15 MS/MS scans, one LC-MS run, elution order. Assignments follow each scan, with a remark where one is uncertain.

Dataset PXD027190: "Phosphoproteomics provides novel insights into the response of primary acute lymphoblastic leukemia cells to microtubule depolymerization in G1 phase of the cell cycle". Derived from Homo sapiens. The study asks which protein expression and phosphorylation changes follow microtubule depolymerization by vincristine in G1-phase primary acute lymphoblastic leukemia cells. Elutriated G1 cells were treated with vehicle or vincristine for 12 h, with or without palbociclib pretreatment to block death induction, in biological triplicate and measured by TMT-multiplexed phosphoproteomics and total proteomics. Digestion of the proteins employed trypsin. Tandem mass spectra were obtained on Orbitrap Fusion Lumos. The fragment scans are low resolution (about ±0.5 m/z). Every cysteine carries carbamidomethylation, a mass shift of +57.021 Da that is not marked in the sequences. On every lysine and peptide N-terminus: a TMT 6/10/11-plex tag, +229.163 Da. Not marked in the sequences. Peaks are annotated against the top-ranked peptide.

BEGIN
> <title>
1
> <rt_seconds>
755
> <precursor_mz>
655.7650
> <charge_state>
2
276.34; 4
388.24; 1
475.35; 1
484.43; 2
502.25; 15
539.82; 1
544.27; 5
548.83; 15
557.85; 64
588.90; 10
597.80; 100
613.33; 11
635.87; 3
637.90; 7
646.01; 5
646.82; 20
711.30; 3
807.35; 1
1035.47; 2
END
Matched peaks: y2 +TR 276.34, y4 +PE 502.25, b3 +SAS 475.35, b7 1035.47, b4-98 544.27, b5-98 711.30, precursor-18^2 646.82
Putative IDs: {"SASS(ph)S(ph)PETR": "probable", "SAS(ph)SS(ph)PETR": "unlikely"}
Too few site-determining ions to place the modification firmly.
Calculated monoisotopic mass: 1309.5155 Da | Error: -0.1 ppm | From protein: Serine/arginine repetitive matrix protein 2 (SRRM2, Q9UQ35)

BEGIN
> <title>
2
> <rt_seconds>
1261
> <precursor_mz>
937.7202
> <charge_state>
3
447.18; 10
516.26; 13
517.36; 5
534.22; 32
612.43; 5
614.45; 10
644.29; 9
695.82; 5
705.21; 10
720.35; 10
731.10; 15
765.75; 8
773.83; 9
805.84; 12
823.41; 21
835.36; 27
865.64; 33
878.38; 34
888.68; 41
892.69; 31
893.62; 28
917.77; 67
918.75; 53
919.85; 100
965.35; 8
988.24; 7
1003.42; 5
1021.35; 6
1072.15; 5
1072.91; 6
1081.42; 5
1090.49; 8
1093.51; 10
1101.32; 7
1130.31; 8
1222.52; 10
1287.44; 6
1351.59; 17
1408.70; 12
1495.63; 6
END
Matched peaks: y4 447.18, y5 +S 534.22, y7 +SV 720.35, y8 +D 835.36, y10 +GE 1021.35, y14^2 731.10, b6 878.38, b7 +S 965.35, b8 +Q 1093.51, b9 +E 1222.52, b10 +E 1351.59, b11 +G 1408.70, b12 +S 1495.63, y5-18 516.26, y10-18 1003.42, y5-18 isotope 517.36
Putative IDs: {"GTM(ox)DDISQEEGSS(ph)QGEDSVSGSQR": "possible", "GTM(ox)DDISQEEGS(ph)SQGEDSVSGSQR": "unlikely"}
Too few site-determining ions to place the modification firmly.
From protein: Structural maintenance of chromosomes protein 1A (SMC1A, Q14683)

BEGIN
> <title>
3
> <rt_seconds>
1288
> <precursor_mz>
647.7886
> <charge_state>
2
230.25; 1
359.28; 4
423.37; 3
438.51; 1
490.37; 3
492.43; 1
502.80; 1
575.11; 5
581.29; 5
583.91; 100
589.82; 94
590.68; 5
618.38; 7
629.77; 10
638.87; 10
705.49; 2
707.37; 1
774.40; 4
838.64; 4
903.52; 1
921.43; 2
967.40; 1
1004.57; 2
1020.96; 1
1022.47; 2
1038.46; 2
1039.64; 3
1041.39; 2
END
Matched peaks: y3 +FTR 423.37, b1 +E 359.28, b2 +M 490.37, b3 +Q 618.38, b4 +S 705.49, y4-98 492.43, y6-98 707.37, y7-98 838.64, b5-98 774.40, b7-98 1022.47, precursor-18^2 638.87
Putative IDs: {"EMQSS(ph)FTR": "probable", "EMQS(ph)SFTR": "unlikely"}
Too few site-determining ions to place the modification firmly.
Calculated monoisotopic mass: 1293.5627 Da | Error: -0.1 ppm | From protein: BRCA1-A complex subunit RAP80 (UIMC1, Q96RL1)

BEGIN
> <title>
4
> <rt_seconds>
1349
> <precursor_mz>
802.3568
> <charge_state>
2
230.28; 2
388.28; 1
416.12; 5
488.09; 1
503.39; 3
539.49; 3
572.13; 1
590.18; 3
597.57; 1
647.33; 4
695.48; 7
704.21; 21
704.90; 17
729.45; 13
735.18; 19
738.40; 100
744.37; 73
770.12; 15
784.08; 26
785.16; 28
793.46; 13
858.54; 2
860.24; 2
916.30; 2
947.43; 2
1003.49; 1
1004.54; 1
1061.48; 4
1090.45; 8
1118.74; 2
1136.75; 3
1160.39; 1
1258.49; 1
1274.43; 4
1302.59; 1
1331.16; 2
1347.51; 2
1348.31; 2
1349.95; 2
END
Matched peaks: y8 744.37, b1 +W 416.12, b2 +S 503.39, b3 +S 590.18, b4 +G 647.33, b8 947.43, b10 +GG 1061.48, y9-17 784.08, y12-98 916.30, y13-98 1003.49, y14-98 1090.45, b5-17 729.45, b6-18 785.16, b13-98 1274.43, precursor-18^2 793.46
Putative IDs: {"WSSGVGGSGGGS(ph)SGR": "possible", "WSSGVGGSGGGSS(ph)GR": "possible"}
Too few site-determining ions to place the modification firmly.
From protein: E3 ubiquitin-protein ligase UBR5 (UBR5, O95071)

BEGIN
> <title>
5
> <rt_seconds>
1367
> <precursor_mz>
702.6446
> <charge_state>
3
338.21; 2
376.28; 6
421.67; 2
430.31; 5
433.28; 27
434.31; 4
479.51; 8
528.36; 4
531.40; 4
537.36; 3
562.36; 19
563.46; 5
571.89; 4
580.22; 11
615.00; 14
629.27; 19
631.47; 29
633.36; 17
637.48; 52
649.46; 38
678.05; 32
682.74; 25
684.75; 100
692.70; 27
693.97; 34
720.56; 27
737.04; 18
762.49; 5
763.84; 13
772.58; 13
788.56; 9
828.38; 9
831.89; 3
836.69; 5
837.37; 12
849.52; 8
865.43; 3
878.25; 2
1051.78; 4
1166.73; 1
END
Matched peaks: y1 +K 376.28, y2 +G 433.28, y3 +E 562.36, y4 +S 649.46, y5 +I 762.49, y6 +S 849.52, y9 +DSD 1166.73, b6^2 528.36, b7^2 +S 571.89, b8^2 +D 629.27, b11^2 +SIS 772.58, b12^2 +E 837.37, y4-18 631.47, b2-18 531.40, b4-98^2 338.21, b5-98^2 421.67, b6-98^2 479.51, b8-98^2 580.22, b10-18^2 720.56, b11-18^2 763.84, b12-98^2 788.56, b12-18^2 828.38, y2 isotope 434.31, y3 isotope 563.46
Putative IDs: {"RYS(ph)GS(ph)DSDSISEGK": "probable"}
Calculated monoisotopic mass: 2104.9121 Da | Error: -0.1 ppm | From protein: Chromodomain-helicase-DNA-binding protein 1 (CHD1, O14646)

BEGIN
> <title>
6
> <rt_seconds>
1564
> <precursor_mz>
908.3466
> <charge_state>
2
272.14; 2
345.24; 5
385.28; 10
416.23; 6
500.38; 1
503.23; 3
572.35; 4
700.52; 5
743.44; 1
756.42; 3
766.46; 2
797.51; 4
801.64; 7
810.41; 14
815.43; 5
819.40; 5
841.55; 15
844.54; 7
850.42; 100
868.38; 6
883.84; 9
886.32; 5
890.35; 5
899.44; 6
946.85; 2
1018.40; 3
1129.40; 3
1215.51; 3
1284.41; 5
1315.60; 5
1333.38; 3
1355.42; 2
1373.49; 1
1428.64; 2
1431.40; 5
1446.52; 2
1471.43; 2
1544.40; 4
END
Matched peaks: y2 +PR 272.14, y3 +I 385.28, y4 +D 500.38, y5 +Y(ph) 743.44, y7 +DC 1018.40, y11 1471.43, b1 +D 345.24, b2 +A 416.23, b3 +S 503.23, b9 1431.40, b10 +I 1544.40, y6-17 886.32, y8-17 1129.40, y9-98 1215.51, y11-98 1373.49, b4-98 572.35, b6-98 815.43, b9-98 1333.38, b10-98 1446.52, precursor-18^2 899.44
Putative IDs: {"DASS(ph)QDCY(ph)DIPR": "probable"}
Calculated monoisotopic mass: 1814.6787 Da | Error: -0.0 ppm | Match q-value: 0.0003 | From protein: GRB2-associated-binding protein 1 (GAB1, Q13480)

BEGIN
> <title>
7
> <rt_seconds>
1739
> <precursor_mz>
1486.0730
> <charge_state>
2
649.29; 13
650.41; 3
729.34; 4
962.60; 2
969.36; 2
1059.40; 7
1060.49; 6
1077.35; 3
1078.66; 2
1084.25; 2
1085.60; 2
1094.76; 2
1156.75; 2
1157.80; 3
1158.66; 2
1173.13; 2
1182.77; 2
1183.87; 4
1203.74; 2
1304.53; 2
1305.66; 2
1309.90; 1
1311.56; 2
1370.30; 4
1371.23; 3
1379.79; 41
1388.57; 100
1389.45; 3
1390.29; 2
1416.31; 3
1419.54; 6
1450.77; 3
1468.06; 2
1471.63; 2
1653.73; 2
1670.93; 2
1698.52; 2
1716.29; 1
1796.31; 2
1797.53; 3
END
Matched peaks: y6 649.29, y10 1077.35, b4 729.34, y10-18 1059.40, y13-98 1304.53, b8-98 969.36, b12-98 1471.63, b13-17 1653.73, y6 isotope 650.41
Putative IDs: {"LQEEGGGS(ph)DEEETGS(ph)PSEDGMQSAR": "likely", "LQEEGGGS(ph)DEEETGSPS(ph)EDGMQSAR": "unlikely"}
Too few site-determining ions to place the modification firmly.
From protein: Periodic tryptophan protein 1 homolog (PWP1, Q13610)

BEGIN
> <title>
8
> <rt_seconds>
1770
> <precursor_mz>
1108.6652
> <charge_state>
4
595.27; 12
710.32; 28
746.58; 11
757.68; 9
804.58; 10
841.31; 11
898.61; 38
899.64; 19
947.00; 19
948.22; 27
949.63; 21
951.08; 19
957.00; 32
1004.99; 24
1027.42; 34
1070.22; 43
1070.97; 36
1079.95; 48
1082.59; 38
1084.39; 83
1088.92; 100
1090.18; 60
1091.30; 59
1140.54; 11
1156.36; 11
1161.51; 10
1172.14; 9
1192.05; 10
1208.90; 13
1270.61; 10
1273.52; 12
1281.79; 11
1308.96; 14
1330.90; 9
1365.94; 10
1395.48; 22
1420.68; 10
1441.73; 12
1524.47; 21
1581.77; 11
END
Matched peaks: y5 710.32, y6 +M 841.31, y8 +EG 1027.42, y9 +E 1156.36, y11 +GG 1270.61, b9 1161.51, b22^2 1330.90, b23^2 +E 1395.48, b25^2 +EE 1524.47, b26^2 +D 1581.77, b22-98^2 1281.79, y4 or b3 595.27, precursor-98^4 1084.39
Putative IDs: {"TS(ph)PGTSSAYTSDS(ph)PGSYHNEEDEEEDGGEEGMDEQYR": "unlikely", "TS(ph)PGTSSAYTSDSPGS(ph)YHNEEDEEEDGGEEGMDEQYR": "unlikely", "TSPGTS(ph)SAYTSDS(ph)PGSYHNEEDEEEDGGEEGMDEQYR": "unlikely", "TSPGTSS(ph)AYTSDS(ph)PGSYHNEEDEEEDGGEEGMDEQYR": "unlikely"}
Too few site-determining ions to place the modification firmly.

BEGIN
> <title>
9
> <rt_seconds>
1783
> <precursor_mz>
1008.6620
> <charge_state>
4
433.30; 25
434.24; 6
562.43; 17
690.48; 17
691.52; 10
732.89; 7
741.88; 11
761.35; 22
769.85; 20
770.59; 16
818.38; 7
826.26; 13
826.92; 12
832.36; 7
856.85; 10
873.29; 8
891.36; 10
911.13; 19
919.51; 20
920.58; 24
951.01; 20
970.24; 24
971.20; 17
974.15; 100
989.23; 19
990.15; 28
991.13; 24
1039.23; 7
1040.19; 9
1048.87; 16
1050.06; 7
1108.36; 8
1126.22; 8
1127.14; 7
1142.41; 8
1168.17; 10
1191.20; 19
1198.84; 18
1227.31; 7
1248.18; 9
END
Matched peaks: y2 +GK 433.30, y3 +E 562.43, y4 +Q 690.48, y5 +A 761.35, y7 +GT 919.51, y13^2 769.85, b8 970.24, b20^2 1191.20, b18-98^2 1048.87, b20-98^2 1142.41, b21-98^2 1198.84, b22-98^2 1227.31, y2 isotope 434.24, y4 isotope 691.52, b8 isotope 971.20
Putative IDs: {"EGGGDS(ph)SASS(ph)PTEEEQEQGEIGACSDEGTAQEGK": "unlikely", "EGGGDSS(ph)ASS(ph)PTEEEQEQGEIGACSDEGTAQEGK": "unlikely", "EGGGDSSAS(ph)S(ph)PTEEEQEQGEIGACSDEGTAQEGK": "unlikely", "EGGGDS(ph)SAS(ph)SPTEEEQEQGEIGACSDEGTAQEGK": "unlikely"}
Too few site-determining ions to place the modification firmly.

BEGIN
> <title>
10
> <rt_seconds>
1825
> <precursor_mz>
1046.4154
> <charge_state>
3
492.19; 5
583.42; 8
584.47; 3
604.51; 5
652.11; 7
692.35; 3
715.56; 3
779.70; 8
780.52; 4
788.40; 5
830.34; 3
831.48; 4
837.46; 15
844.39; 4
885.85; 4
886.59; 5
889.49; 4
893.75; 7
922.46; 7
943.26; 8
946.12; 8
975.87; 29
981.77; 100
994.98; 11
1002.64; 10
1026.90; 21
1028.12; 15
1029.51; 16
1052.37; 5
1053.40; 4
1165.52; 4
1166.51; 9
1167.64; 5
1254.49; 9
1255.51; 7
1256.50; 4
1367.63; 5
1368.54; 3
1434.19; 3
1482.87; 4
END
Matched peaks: y4 492.19, y6 +AE 692.35, y8 +CE 981.77, y9 +A 1052.37, y11 +SD 1254.49, y12 +I 1367.63, b3 +CTL 604.51, b5 +PE 830.34, b12^2 885.85, b8-98 1165.52, b8-98^2 583.42, b10-98^2 715.56, b11-98^2 779.70, b13-98^2 893.75, y9 isotope 1053.40, y11 isotope 1255.51
Putative IDs: {"CTLPEHES(ph)PS(ph)QDISDACEAESTER": "confident"}
Calculated monoisotopic mass: 3136.2243 Da | Error: +0.0 ppm | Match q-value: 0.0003 | From protein: Leucine-rich repeat flightless-interacting protein 1 (LRRFIP1, Q32MZ4)

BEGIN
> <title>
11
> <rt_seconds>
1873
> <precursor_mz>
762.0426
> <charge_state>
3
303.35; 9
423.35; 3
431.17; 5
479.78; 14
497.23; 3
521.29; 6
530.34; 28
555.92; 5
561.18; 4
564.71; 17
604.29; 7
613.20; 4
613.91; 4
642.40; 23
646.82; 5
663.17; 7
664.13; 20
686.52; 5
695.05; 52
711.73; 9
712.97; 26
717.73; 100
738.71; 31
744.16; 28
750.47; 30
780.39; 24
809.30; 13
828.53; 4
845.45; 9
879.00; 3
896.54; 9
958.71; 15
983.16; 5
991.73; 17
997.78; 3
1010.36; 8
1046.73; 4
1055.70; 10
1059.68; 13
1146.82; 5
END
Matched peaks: y2 +QR 303.35, y3 +Q 431.17, y5 +PN 642.40, y6 +S(ph) 809.30, y7 +S 896.54, y8 +N 1010.36, y10^2 +SQ 613.20, y11^2 +T 664.13, b5 717.73, b6 +Q 845.45, b7 +L 958.71, b8 +T 1059.68, b8^2 530.34, b9 +S 1146.82, b11^2 +QN 695.05, b12^2 +S 738.71, b16^2 991.73, b17^2 +Q 1055.70, b6-17 828.53, b17-18^2 1046.73, y10-98^2 or b9-18^2 564.71
Putative IDs: {"SSSLIQLTSQNSS(ph)PNQQR": "probable"}
Calculated monoisotopic mass: 2283.1059 Da | Error: +0.0 ppm | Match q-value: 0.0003 | From protein: Cleavage and polyadenylation specificity factor subunit 4 (CPSF4, O95639)

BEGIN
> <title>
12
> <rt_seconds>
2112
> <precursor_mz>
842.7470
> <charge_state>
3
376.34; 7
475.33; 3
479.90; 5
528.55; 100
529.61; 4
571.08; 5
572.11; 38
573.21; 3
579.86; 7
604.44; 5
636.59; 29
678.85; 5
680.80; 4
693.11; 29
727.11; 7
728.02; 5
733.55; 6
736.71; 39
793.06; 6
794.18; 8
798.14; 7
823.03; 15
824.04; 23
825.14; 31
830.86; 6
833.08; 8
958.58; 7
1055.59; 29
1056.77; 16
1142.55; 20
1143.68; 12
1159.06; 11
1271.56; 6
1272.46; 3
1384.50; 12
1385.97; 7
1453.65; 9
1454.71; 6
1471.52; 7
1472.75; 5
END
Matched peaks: y1 +K 376.34, y2 +V 475.33, y3 +E 604.44, y6 +PQE 958.58, y6^2 479.90, y7 +P 1055.59, y7^2 528.55, y8 +S 1142.55, y8^2 572.11, y12^2 793.06, b9 1271.56, b9^2 636.59, b10 +I 1384.50, b10^2 693.11, b11 +S 1471.52, b11^2 736.71, b13^2 +PP 833.08, b11-18 1453.65, y7 isotope 1056.77, y8 isotope 1143.68, b9 isotope 1272.46, b11-18 isotope 1454.71
Putative IDs: {"TES(ph)GEETDLISPPQEEVK": "likely", "T(ph)ESGEETDLISPPQEEVK": "unlikely", "TESGEET(ph)DLISPPQEEVK": "unlikely"}
Too few site-determining ions to place the modification firmly.
From protein: Trans-Golgi network integral membrane protein 2 (TGOLN2, O43493)

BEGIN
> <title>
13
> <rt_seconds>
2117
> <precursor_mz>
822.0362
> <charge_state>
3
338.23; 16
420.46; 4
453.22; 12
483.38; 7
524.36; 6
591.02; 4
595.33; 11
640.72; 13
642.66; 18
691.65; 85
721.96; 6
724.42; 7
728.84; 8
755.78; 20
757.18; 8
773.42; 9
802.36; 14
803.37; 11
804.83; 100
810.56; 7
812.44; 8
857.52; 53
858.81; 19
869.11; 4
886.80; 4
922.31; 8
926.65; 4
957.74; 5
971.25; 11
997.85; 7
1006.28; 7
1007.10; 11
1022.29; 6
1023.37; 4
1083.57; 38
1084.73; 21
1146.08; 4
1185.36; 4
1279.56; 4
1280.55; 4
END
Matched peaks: y2 +YR 338.23, y3 +D 453.22, y4 +A 524.36, y5 +A 595.33, y6 +E 724.42, y8 +S(ph)M 1022.29, y9 +Y 1185.36, y11^2 +PV 691.65, y12^2 +E 755.78, y14^2 +EP 869.11, b3 +GPV 483.38, b7 857.52, b9 +PE 1083.57, b10^2 +P 591.02, b11^2 +V 640.72, b12^2 +Y 721.96, b16^2 971.25, b17-98^2 957.74, y10^2 or y11-98^2 642.66, y8 isotope 1023.37, b9 isotope 1084.73
Putative IDs: {"GPVSGTEPEPVYS(ph)MEAADYR": "confident"}
Calculated monoisotopic mass: 2463.0868 Da | Error: -0.0 ppm | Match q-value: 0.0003 | From protein: Src substrate cortactin (CTTN, Q14247)

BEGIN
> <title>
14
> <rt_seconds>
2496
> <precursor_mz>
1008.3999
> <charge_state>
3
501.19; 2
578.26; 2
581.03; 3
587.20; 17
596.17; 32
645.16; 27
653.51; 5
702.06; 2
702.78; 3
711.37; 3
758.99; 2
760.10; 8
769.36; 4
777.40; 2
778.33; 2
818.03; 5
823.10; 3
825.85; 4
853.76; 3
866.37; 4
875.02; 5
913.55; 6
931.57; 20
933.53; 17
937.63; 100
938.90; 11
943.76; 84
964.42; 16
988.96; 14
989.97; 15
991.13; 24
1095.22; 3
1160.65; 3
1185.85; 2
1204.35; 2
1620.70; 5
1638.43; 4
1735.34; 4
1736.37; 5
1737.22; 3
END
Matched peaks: y7 913.55, y10^2 +PFM 645.16, y11^2 +D 702.78, y14^2 +DDD 875.02, b5 777.40, b8 +S(ph)SE 1160.65, b12 1620.70, y11-98^2 653.51, y14-98^2 825.85, b7-98 933.53, y10-98^2 or y9^2 596.17
Putative IDs: {"GVDFES(ph)SEDDDDDPFMNTSS(ph)LRR": "unlikely", "GVDFES(ph)SEDDDDDPFMNTS(ph)SLRR": "unlikely", "GVDFESS(ph)EDDDDDPFMNTSS(ph)LRR": "unlikely", "GVDFESS(ph)EDDDDDPFMNTS(ph)SLRR": "unlikely"}
Too few site-determining ions to place the modification firmly.
From protein: Double-strand break repair protein MRE11 (MRE11, P49959)

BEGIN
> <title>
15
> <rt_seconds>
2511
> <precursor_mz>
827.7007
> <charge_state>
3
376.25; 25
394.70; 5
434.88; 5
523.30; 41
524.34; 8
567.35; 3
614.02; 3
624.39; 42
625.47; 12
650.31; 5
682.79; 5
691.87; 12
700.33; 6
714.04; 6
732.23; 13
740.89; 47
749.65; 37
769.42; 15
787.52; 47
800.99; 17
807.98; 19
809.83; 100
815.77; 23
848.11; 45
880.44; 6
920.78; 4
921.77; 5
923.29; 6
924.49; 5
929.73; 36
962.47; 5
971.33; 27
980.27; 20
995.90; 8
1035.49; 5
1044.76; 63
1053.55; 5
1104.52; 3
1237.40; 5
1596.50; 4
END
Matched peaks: y1 +K 376.25, y2 +F 523.30, y3 +T 624.39, y4 +Y 787.52, b3 +GS(ph)L 567.35, b9 1237.40, b11^2 +NE 740.89, b13^2 +DV 848.11, b14^2 +Y 929.73, b15^2 +T 980.27, b16^2 +F 1053.55, y4-18 769.42, y8-18^2 614.02, b4-18 650.31, b7-98 923.29, b8-18 1104.52, b11-98^2 691.87, b12-98^2 749.65, b13-98 1596.50, b14-98^2 880.44, b16-18^2 1044.76, b11-18^2 or b11-17^2 732.23, b15-18^2 or b15-17^2 971.33, y2 isotope 524.34, y3 isotope 625.47
Putative IDs: {"GS(ph)LTGS(ph)ETDNEDVYTFK": "possible", "GS(ph)LT(ph)GSETDNEDVYTFK": "unlikely", "GS(ph)LTGSET(ph)DNEDVYTFK": "unlikely", "GSLT(ph)GS(ph)ETDNEDVYTFK": "unlikely"}
Too few site-determining ions to place the modification firmly.
From protein: GRB2-associated-binding protein 2 (GAB2, Q9UQC2)